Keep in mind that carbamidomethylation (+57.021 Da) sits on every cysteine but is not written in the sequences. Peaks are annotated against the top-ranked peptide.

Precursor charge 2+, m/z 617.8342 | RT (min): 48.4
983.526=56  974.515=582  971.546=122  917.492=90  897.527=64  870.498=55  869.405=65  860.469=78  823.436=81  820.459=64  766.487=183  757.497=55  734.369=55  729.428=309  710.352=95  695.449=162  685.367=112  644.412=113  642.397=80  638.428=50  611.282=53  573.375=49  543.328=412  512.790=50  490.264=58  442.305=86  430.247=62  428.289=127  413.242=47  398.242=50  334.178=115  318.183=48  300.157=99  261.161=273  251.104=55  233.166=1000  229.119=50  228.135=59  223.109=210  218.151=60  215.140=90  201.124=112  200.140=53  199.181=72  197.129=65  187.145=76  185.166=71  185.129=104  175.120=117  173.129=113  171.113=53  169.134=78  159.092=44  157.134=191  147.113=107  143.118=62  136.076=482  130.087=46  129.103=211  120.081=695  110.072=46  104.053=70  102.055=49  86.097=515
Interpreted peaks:
233.166 a2
120.081 imm F
974.515 y10
86.097 imm L/I
543.328 y5
729.428 y7
261.161 b2
175.120 y1
173.129 internal VT-CO
201.124 internal VT
917.492 y9
642.397 y6
169.134 internal VP-CO
860.469 y8
104.053 imm M
197.129 internal VP
143.118 internal LG-CO
228.135 internal LGG
171.113 internal LG
318.183 b3
Top hit: FLGGMSVPAVTR 99%
Elemental formula: C55H91N15O15S; Calculated mass: 1233.6540 Da; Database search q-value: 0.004; Observed mass: 1233.654 Da; Termini: one end was not made by the enzyme; Order taken from the database: F1-L2, P8-T11

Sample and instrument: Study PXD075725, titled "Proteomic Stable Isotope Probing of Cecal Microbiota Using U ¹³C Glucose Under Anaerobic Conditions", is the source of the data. Conditions of this sample: organism: mouse cecal microbiota; treatment: 100% U-13C glucose labelling; medium: deoxygenated M9 medium with 0.3 g/L sodium thioglycolate; setting: anaerobic incubation. Protease for the digest: trypsin. Acquired on Orbitrap Fusion Lumos with HCD.